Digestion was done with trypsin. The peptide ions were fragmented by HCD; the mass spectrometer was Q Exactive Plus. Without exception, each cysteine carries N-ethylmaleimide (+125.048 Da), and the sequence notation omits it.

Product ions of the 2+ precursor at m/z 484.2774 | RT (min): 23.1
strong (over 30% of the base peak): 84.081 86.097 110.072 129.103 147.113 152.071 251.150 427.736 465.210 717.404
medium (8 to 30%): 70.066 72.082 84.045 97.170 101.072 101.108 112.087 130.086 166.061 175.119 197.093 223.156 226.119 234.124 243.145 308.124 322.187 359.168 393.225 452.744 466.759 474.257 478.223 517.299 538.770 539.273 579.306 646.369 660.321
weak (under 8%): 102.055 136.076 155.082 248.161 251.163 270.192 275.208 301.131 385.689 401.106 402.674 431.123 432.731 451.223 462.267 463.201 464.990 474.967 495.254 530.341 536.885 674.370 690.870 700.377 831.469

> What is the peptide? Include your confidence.
LHAAWNKK
Confidence in the match: confident

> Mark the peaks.
imm(K-NH3) = 84.08, imm(L/I) = 86.10, imm(K) = 101.11, imm(H) = 110.07, y1-H2O = 129.10, y1-NH3 = 130.09, y1 = 147.11, a2 = 223.16, NK internal = 243.15, b2 = 251.15, y2 = 275.21, WN internal = 301.13, b3 = 322.19, b4 = 393.23, y7 2+ = 427.74, b5 = 579.31, y5 = 646.37, y6-NH3 = 700.38, y6 = 717.40

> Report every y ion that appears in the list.
y1, y2, y5, y6 and y7.

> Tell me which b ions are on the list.
b2, b3, b4 and b5.

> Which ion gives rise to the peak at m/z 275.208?
For m/z 275.208, the assignment is y2: the last 2 residues (KK), charge 1+.